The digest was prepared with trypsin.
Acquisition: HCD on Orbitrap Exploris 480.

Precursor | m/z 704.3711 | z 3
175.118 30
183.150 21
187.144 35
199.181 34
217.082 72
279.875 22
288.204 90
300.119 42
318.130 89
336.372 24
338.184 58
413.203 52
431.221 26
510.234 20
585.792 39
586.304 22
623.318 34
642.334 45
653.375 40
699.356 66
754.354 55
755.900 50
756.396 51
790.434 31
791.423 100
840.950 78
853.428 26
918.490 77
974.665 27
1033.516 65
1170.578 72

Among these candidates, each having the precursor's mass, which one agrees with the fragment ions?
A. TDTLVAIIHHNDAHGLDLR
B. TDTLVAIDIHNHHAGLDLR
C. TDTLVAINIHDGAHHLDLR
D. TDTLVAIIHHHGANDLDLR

Option C: TDTLVAINIHDGAHHLDLR.

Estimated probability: 99%
Peak identities: y1 175.118, b2 217.082, y2 288.204, b3-H2O 300.119, b3 318.130, b4-H2O 413.203, y10++ 585.792, y11++ 642.334, y5 653.375, y12++ 699.356, y13++ 755.900, y13++ iso1 756.396, y6 790.434, y14++ 791.423, y15++ 840.950, y8 918.490, y9 1033.516, y10 1170.578